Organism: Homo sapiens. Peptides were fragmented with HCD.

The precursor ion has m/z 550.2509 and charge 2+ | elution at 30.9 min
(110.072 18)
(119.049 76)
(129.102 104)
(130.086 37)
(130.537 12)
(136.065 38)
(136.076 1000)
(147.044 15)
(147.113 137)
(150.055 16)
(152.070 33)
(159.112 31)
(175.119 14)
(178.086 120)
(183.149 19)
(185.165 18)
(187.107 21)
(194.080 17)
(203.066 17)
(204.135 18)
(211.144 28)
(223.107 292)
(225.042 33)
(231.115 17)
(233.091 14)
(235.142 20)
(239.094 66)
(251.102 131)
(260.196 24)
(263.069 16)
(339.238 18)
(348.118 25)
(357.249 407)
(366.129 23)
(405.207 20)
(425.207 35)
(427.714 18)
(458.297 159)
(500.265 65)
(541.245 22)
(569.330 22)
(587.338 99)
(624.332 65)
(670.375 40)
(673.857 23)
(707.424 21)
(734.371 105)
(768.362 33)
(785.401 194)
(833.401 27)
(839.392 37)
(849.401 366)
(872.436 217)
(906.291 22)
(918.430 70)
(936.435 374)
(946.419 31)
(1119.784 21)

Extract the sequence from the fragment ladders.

The precursor at m/z 550.2509 with charge 2+ has a neutral mass of 1098.487 Da.

y series, C-terminal residue first, counted from water plus a proton (19.018):
y1 147.113: +128.095 = K
y2 260.196: +113.083 = L/I
y3 357.249: +97.053 = P
y4 458.297: +101.048 = T
y5 587.338: +129.041 = E
y6 734.371: +147.033 = M(+15.99)
y7 849.401: +115.030 = D
y8 936.435: +87.034 = S
Between the last y ion and the whole peptide (MH+): 163.06 = Y

Take a proton (1.007) as the start and read the b series from the N-terminus:
b2 251.102: +250.095 = a gap, perhaps S + Y
b3 366.129: +115.027 = D

Peptide: YSDM(ox)ETPLK | calculated mass: 1098.490 Da. The steps do not tell L from I, so the letters chosen there are not shown by the ladders.

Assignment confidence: 99%
Explained peaks: 129.102: y1-H2O, 130.086: y1-NH3, 136.076: imm. Y, 147.113: y1, 183.149: PL-CO internal, 203.066: SD internal, 211.144: PL internal, 223.107: a2, 233.091: b2-H2O, 251.102: b2, 260.196: y2, 263.069: DM(ox) internal, 339.238: y3-H2O, 348.118: b3-H2O, 357.249: y3, 366.129: b3, 425.207: y7 2+, 458.297: y4, 541.245: prec-H2O 2+, 569.330: y5-H2O, 587.338: y5, 670.375: y6-CH4SO, 734.371: y6, 785.401: y7-CH4SO, 849.401: y7, 872.436: y8-CH4SO, 918.430: y8-H2O, 936.435: y8